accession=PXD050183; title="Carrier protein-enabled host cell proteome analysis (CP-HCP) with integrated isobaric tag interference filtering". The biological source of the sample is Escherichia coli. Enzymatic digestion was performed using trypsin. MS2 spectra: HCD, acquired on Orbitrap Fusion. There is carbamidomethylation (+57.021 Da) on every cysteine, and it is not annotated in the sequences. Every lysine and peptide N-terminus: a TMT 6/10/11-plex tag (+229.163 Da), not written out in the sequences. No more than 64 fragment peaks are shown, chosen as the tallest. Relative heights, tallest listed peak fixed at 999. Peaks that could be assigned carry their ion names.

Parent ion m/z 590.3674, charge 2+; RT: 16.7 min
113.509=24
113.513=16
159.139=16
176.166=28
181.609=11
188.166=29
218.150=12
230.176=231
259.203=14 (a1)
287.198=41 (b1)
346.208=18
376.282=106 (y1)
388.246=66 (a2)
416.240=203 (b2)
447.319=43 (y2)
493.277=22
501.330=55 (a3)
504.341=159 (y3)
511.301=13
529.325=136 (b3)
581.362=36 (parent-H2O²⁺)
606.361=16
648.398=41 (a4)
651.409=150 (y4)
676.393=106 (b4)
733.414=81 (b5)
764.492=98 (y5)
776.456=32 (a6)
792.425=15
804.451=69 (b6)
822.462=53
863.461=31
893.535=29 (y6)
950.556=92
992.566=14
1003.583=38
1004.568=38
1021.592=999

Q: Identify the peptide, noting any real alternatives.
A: GELFGAK [99%]

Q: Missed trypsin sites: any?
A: No, none.

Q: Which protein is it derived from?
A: 3-hydroxydecanoyl-[acyl-carrier-protein] dehydratase (fabA, P0A6Q4), residues 19 to 25.